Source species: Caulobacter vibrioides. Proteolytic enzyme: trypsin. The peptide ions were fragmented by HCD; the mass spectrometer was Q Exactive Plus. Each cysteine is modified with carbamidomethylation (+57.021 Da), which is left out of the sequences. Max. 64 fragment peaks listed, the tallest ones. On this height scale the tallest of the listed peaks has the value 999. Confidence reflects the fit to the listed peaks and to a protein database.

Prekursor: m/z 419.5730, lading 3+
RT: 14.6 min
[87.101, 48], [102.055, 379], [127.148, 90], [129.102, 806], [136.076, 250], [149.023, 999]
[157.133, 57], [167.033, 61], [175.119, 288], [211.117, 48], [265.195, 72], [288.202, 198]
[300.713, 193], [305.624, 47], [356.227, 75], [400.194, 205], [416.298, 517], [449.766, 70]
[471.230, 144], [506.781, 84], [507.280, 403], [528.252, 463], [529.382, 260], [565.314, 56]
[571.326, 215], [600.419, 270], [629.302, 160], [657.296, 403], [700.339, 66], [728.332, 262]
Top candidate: ARGDAGEALKIR - high, 99%
Elemental formula: C52H93N19O17
Monoisotopic mass: 1255.6997 Da
Mass error: -2.0 ppm
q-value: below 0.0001
Protein match: Fumarylacetoacetate hydrolase family protein (xylX, A0A0H3C4T2)
Measured neutral mass: 1255.697 Da
Stretches of unproven order: A1-D4
Interpreted peaks: 175.119 = y1, 288.202 = y2, 416.298 = y3, 529.382 = y4, 265.195 = y4 2+, 600.419 = y5, 300.713 = y5 2+, 400.194 = b4, 471.230 = b5, 528.252 = b6, 657.296 = b7, 728.332 = b8, 356.227 = y6-H2O 2+, 211.117 = b2-NH3, 629.302 = a7, 700.339 = a8, 102.055 = Imm-E